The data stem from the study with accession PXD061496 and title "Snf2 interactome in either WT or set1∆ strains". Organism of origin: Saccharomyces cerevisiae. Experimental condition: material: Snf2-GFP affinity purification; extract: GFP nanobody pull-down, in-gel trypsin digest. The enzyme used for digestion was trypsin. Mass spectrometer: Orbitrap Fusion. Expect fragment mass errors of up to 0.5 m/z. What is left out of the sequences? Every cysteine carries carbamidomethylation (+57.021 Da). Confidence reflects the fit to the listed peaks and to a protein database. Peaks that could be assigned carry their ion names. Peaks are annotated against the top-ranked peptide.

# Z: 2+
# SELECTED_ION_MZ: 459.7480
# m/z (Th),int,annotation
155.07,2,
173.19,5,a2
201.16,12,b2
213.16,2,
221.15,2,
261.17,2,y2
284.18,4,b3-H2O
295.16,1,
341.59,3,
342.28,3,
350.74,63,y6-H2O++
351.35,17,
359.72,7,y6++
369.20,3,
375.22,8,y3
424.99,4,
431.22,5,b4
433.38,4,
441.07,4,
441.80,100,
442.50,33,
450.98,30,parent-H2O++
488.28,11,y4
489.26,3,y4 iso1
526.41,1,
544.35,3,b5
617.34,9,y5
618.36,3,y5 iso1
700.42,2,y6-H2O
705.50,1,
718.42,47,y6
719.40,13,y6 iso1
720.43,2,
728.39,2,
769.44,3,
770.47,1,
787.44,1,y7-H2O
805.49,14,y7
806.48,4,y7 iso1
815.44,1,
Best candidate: ISTELNNK - very strong
Calculated monoisotopic mass: 917.4818 Da
Explained intensity: 56%
Cleavages seen: 6 of 7
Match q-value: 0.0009
Source protein: SWI/SNF chromatin-remodeling complex subunit SWI1 (SWI1, P09547)
Position in protein: 400-407
Protein's organism: Saccharomyces cerevisiae